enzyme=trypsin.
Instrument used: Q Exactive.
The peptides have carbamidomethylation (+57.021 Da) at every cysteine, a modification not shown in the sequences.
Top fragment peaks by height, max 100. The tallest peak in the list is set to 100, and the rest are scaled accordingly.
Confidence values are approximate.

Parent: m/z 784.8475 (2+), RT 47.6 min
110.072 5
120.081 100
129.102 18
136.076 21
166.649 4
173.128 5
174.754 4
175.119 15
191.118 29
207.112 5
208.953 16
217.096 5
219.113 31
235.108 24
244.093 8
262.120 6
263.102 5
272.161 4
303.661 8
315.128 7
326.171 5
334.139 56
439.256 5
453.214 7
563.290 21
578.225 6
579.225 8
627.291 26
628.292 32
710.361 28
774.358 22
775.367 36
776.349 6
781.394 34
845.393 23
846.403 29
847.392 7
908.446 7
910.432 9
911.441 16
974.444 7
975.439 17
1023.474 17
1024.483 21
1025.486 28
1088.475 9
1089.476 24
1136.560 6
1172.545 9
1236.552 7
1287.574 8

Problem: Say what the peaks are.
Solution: 175.119 y1 +R | 627.291 y5 | 774.358 y6 +F | 845.393 y7 +A | 974.444 y8 +E | 1088.475 y9 +N | 219.113 b2 +FA | 334.139 b3 +D | 563.290 y5-CH4SO | 710.361 y6-CH4SO | 781.394 y7-CH4SO | 1024.483 y9-CH4SO | 578.225 b5-NH3 | 191.118 a2 | 315.128 int(NEA) | 120.081 immonium F

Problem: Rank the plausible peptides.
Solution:
1) FADFNEAFGFM[+15.9949]TR [0.99]

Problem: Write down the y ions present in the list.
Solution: y1, y5, y6, y7, y8 and y9.

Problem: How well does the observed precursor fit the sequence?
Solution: m/z (calc) = 784.8456; error = +2.5 ppm.

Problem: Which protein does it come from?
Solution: Putative pterin-4-alpha-carbinolamine dehydratase (DPR02_26605, A0AAQ0FDS9, Burkholderia cepacia), residues 35 to 47 (other genes whose proteins hold it: 8).

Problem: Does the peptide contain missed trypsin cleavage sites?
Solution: None.